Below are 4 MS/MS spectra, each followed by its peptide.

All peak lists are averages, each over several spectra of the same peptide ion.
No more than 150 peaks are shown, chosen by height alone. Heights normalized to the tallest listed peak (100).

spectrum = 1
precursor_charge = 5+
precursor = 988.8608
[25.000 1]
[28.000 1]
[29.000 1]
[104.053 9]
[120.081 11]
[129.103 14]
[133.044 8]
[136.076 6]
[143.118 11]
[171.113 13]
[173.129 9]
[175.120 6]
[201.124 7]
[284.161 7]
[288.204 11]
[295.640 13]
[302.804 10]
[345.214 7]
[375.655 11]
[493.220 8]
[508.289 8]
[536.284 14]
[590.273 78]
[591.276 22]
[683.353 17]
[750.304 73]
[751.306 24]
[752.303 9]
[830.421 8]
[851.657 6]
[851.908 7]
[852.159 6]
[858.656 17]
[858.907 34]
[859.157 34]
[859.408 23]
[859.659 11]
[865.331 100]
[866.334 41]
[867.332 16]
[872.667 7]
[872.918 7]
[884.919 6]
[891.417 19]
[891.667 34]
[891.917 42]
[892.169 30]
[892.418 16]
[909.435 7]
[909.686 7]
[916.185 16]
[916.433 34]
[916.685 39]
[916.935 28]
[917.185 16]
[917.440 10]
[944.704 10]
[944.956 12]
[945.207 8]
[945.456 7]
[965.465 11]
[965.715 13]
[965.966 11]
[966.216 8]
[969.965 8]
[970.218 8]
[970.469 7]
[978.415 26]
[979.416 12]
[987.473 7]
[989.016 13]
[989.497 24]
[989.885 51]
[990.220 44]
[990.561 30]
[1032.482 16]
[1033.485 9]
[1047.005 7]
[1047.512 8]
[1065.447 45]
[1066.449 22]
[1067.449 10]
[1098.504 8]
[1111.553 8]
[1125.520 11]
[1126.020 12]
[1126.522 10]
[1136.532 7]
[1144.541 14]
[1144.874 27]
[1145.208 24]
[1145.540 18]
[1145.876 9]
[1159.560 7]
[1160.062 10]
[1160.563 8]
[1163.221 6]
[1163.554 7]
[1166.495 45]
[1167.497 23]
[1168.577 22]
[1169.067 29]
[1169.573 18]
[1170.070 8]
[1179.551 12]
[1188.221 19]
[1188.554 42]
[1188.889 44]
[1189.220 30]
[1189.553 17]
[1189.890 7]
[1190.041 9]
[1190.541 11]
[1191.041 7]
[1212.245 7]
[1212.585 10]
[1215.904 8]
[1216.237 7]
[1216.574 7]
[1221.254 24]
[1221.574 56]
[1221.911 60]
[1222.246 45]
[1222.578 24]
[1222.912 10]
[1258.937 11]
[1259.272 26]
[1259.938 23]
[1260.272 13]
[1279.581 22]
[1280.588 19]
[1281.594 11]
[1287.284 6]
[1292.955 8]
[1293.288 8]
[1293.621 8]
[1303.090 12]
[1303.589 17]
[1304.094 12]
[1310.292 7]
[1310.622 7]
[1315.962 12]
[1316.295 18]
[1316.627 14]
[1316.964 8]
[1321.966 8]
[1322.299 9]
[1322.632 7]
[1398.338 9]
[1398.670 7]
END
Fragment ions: 865.331 is y7; 590.273 is y5; 750.304 is y6; 1221.911 is b32 3+ M+2; 1221.574 is b32 3+ M+1; 1166.495 is y10; 1222.246 is b32 3+ M+3; 1065.447 is y9; 1188.889 is b31 3+ M+2; 1188.554 is b31 3+ M+1; 866.334 is y7 M+1; 1189.220 is b31 3+ M+3; 1169.067 is b20 2+ M+1; 1144.874 is b30 3+ M+1; 978.415 is y8; 1259.272 is b33 3+ M+1; 1145.208 is b30 3+ M+2; 751.306 is y6 M+1; 1221.254 is b32 3+; 1167.497 is y10 M+1; 1279.581 is y11; 1066.449 is y9 M+1; 1168.577 is b20 2+; 591.276 is y5 M+1; 1188.221 is b31 3+; 1280.588 is y11 M+1; 1145.540 is b30 3+ M+3; 1169.573 is b20 2+ M+2; 1303.589 is y23 2+ M+1; 683.353 is b6; 1032.482 is b9; 867.332 is y7 M+2; 536.284 is b5; 1144.541 is b30 3+; 171.113 is b2; 295.640 is y5 2+; 1303.090 is y23 2+; 1126.020 is y20 2+ M+1; 979.416 is y8 M+1; 1179.551 is b10; 1304.094 is y23 2+ M+2; 1281.594 is y11 M+2; 1190.541 is y21 2+ M+1; 1125.520 is y20 2+; 120.081 is imm. F; 375.655 is y6 2+; 143.118 is a2; 1258.937 is b33 3+; 1067.449 is y9 M+2; 1126.522 is y20 2+ M+2; 1160.062 is b20-H2O 2+ M+1; 752.303 is y6 M+2; 1190.041 is y21 2+; 104.053 is imm. M; 1033.485 is b9 M+1; 173.129 is int. SI-CO; 830.421 is b7; 1160.563 is b20-H2O 2+ M+2; 1170.070 is b20 2+ M+3; 133.044 is imm. C(cam); 493.220 is y4; 1047.512 is b18 2+ M+1; 508.289 is a5; 201.124 is int. SI; 1191.041 is y21 2+ M+2; 1159.560 is b20-H2O 2+; 1047.005 is b18 2+; 175.120 is y1
Sequence: AVLDHFFSDFTQQLDKAEKDPEEGGMRPNQMVLTSIDC(cam)PTC(cam)GR 99%

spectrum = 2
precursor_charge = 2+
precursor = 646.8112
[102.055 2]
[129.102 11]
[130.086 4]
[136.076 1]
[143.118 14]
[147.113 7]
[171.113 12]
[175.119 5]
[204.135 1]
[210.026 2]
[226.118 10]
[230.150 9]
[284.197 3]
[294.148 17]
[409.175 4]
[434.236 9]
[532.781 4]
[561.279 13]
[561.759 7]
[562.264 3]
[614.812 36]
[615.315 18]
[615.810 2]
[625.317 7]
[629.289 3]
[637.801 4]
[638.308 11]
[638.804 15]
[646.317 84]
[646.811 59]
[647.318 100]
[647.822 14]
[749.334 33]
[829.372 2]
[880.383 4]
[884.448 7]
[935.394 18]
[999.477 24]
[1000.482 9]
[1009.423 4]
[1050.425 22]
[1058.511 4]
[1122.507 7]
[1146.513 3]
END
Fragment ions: 646.811 is precursor 2+; 614.812 is precursor-CH4SO 2+; 999.477 is b9; 615.315 is precursor-CH4SO 2+ M+1; 294.148 is y2; 143.118 is a2; 171.113 is b2; 129.102 is y1-H2O; 230.150 is y2-CH4SO; 1000.482 is b9 M+1; 884.448 is b8; 1122.507 is y9; 147.113 is y1; 561.759 is y9 2+; 637.801 is precursor-H2O 2+; 130.086 is y1-NH3; 880.383 is y7; 1058.511 is y9-CH4SO; 1009.423 is y8; 409.175 is y3; 1146.513 is b10; 562.264 is y9 2+ M+1; 284.197 is b3; 615.810 is precursor-CH4SO 2+ M+2; 102.055 is imm. E
Sequence: AVLEERADDM(ox)K 99%

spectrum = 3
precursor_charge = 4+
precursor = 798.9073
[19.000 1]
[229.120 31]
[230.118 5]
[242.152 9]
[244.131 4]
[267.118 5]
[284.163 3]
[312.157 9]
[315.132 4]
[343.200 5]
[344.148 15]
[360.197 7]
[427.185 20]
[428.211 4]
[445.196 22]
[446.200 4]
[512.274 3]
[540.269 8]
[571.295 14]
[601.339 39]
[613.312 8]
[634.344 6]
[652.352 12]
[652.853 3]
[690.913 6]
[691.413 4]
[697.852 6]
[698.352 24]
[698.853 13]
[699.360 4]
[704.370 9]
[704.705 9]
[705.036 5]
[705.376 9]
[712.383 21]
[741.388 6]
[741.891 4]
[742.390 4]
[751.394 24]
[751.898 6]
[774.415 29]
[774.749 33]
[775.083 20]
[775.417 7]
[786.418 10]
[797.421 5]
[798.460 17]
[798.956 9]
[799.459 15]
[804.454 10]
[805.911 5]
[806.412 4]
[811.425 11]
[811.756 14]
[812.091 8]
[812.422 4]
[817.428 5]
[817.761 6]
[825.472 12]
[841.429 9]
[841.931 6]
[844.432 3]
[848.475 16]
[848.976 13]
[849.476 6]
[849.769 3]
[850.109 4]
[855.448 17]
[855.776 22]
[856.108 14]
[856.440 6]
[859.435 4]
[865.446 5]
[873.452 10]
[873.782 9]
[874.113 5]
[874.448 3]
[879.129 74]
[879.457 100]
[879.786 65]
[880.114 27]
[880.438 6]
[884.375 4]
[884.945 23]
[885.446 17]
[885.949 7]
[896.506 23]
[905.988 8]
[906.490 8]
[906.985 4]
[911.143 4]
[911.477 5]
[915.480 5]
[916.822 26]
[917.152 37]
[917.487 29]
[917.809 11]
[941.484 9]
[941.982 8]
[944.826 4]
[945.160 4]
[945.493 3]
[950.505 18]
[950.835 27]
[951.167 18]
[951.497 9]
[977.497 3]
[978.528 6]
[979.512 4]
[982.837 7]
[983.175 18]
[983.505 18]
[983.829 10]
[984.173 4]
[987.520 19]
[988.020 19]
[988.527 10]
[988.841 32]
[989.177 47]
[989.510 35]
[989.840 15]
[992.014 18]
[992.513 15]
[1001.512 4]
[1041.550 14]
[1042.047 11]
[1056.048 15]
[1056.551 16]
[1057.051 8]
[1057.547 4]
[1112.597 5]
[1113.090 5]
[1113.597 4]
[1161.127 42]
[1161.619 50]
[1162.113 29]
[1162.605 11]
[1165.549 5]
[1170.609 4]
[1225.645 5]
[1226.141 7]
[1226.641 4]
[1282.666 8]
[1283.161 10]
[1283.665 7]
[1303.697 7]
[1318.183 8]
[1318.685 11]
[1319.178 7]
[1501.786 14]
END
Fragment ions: 879.457 is y22 3+ M+1; 879.129 is y22 3+; 879.786 is y22 3+ M+2; 1161.619 is y19 2+ M+1; 989.177 is y25 3+ M+1; 1161.127 is y19 2+; 917.152 is y23 3+ M+1; 989.510 is y25 3+ M+2; 774.749 is y19 3+ M+1; 988.841 is y25 3+; 229.120 is b2; 1162.113 is y19 2+ M+2; 917.487 is y23 3+ M+2; 774.415 is y19 3+; 880.114 is y22 3+ M+3; 950.835 is y24 3+ M+1; 916.822 is y23 3+; 855.776 is y21 3+ M+1; 445.196 is b4; 775.083 is y19 3+ M+2; 427.185 is b4-H2O; 988.020 is y16 2+ M+1; 987.520 is y16 2+; 951.167 is y24 3+ M+2; 950.505 is y24 3+; 855.448 is y21 3+; 1056.551 is y17 2+ M+1; 848.475 is y14 2+; 989.840 is y25 3+ M+3; 1056.048 is y17 2+; 344.148 is b3; 856.108 is y21 3+ M+2; 848.976 is y14 2+ M+1; 1318.685 is y22 2+ M+1; 917.809 is y23 3+ M+3; 1162.605 is y19 2+ M+3; 1283.161 is y21 2+ M+1; 988.527 is y16 2+ M+2; 704.705 is y17 3+ M+1; 951.497 is y24 3+ M+3; 704.370 is y17 3+; 705.376 is y17 3+ M+3; 1282.666 is y21 2+; 906.490 is y15 2+ M+1; 1057.051 is y17 2+ M+2; 905.988 is y15 2+; 540.269 is b5-H2O; 1318.183 is y22 2+; 775.417 is y19 3+ M+3; 1319.178 is y22 2+ M+2; 1283.665 is y21 2+ M+2; 1226.141 is y20 2+ M+1; 856.440 is y21 3+ M+3; 849.476 is y14 2+ M+2; 690.913 is y12 2+; 817.761 is y20 3+ M+1; 1225.645 is y20 2+; 1112.597 is y18 2+; 705.036 is y17 3+ M+2; 817.428 is y20 3+; 1113.090 is y18 2+ M+1; 1226.641 is y20 2+ M+2; 741.891 is y25 4+; 446.200 is b4 M+1; 428.211 is int. IANE; 1113.597 is y18 2+ M+2; 906.985 is y15 2+ M+2; 315.132 is int. ANE; 691.413 is y12 2+ M+1; 1057.547 is y17 2+ M+3
Sequence: DLDTIANEPLHYDWEALRESIKTHGLR 99%

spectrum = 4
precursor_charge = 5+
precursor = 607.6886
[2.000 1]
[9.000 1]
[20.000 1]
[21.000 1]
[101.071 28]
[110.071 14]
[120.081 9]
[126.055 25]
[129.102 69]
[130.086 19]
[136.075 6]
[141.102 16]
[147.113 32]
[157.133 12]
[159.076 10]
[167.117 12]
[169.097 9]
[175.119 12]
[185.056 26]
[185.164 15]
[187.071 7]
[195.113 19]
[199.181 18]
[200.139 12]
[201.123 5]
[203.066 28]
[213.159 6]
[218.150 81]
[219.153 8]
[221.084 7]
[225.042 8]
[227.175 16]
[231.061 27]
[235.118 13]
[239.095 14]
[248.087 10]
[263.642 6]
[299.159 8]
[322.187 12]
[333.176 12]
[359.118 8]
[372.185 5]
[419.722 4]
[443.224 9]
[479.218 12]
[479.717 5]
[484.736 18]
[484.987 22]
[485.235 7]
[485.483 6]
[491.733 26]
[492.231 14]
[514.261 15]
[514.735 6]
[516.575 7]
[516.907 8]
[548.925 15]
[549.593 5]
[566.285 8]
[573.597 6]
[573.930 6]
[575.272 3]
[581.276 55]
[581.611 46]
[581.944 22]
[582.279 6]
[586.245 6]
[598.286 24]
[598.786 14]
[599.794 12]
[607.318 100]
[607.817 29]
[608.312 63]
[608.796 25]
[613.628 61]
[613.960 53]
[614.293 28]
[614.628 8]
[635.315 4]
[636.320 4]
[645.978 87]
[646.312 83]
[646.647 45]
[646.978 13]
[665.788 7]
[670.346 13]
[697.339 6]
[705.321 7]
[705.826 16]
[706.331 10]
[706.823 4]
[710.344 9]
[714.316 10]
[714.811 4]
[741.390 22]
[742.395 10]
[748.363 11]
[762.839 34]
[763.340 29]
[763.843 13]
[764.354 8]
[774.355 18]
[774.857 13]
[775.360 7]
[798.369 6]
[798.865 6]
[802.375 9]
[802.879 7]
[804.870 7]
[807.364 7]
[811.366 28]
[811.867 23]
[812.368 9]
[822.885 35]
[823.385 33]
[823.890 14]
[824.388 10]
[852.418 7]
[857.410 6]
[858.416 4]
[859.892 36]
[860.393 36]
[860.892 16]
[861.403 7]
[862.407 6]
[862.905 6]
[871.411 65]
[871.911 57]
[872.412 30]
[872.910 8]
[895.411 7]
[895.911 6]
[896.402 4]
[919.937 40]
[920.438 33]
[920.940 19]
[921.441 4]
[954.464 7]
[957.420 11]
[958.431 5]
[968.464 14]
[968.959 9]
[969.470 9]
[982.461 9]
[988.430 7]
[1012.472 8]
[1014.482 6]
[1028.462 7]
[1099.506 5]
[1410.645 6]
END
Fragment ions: 645.978 is y18 3+; 646.312 is y18 3+ M+1; 218.150 is y2; 129.102 is y1-H2O; 871.411 is y16 2+; 613.628 is y17 3+; 871.911 is y16 2+ M+1; 581.276 is y16 3+; 613.960 is y17 3+ M+1; 581.611 is y16 3+ M+1; 646.647 is y18 3+ M+2; 919.937 is y17 2+; 822.885 is y15 2+; 823.385 is y15 2+ M+1; 920.438 is y17 2+ M+1; 147.113 is y1; 872.412 is y16 2+ M+2; 614.293 is y17 3+ M+2; 101.071 is imm. Q; 203.066 is a2; 231.061 is b2; 491.733 is y9 2+; 581.944 is y16 3+ M+2; 195.113 is int. PP; 920.940 is y17 2+ M+2; 130.086 is y1-NH3; 774.355 is y14 2+; 705.826 is y13 2+; 141.102 is int. AP-CO; 548.925 is y15 3+; 823.890 is y15 2+ M+2; 110.071 is imm. H; 968.464 is y18 2+; 492.231 is y9 2+ M+1; 774.857 is y14 2+ M+1; 235.118 is int. PH; 646.978 is y18 3+ M+3; 322.187 is int. HAI; 479.218 is b9 2+; 200.139 is y2-H2O; 167.117 is int. PP-CO; 333.176 is y3; 957.420 is b9; 706.331 is y13 2+ M+1; 159.076 is int. GT; 824.388 is y15 2+ M+3; 169.097 is int. AP; 443.224 is int. KQDA; 969.470 is y18 2+ M+2; 982.461 is y9; 968.959 is y18 2+ M+1; 872.910 is y16 2+ M+3; 219.153 is y2 M+1; 614.628 is y17 3+ M+3; 359.118 is b3; 516.907 is y14 3+ M+1; 775.360 is y14 2+ M+2; 1028.462 is b10; 187.071 is int. DA; 516.575 is y14 3+; 582.279 is y16 3+ M+3; 586.245 is b6; 514.735 is b10 2+; 1410.645 is y13; 136.075 is imm. Y; 372.185 is int. KQD; 958.431 is b9 M+1; 1099.506 is b11; 479.717 is b9 2+ M+1; 201.123 is y2-NH3; 921.441 is y17 2+ M+3; 706.823 is y13 2+ M+2
Sequence: DDQGGLKQDAAPPPPHAIEDGYRGTDDAK 99%

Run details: The biological source of the sample is Escherichia coli. Precursors were fragmented using HCD.